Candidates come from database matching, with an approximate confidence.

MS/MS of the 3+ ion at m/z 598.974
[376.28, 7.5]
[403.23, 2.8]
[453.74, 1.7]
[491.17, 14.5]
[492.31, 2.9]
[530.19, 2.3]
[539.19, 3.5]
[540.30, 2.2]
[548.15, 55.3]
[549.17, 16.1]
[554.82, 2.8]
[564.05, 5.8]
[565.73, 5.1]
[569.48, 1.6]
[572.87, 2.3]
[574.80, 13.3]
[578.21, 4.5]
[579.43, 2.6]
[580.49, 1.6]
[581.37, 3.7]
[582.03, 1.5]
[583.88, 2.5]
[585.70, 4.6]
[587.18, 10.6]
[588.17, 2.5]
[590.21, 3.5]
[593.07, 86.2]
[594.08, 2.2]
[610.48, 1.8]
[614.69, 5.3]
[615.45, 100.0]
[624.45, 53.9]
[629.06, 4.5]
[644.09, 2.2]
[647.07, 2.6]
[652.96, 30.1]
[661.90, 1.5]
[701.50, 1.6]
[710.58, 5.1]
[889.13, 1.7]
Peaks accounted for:
y1: 376.28
y2: 491.17
y3: 548.15
y6 2+: 403.23
b8 2+: 574.80
b9 2+: 624.45
b10 2+: 652.96
y3-H2O: 530.19
b9-H2O 2+: 615.45
parent-H2O 3+: 593.07
y2 M+1: 492.31
y3 M+1: 549.17
Proposed sequence: (tmt)-DGDWWTGTVGDK(tmt)
ID confidence: high, 99%
Molecular formula: C75[13C]8H121N17[15N]2O25 | Monoisotopic mass: 1793.8990 Da | Intensity explained: 81% | Cleavages seen: 5 of 11 | Organism: Mus musculus | Residues whose order the peaks leave open: D1-T6, G7-T8

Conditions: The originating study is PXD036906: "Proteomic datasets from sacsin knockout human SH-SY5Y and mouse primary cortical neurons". The sample is from Mus musculus. Peptides were produced with trypsin as the protease. Fragmented using CID. Fragment masses are of low resolution, good to about 0.5 m/z.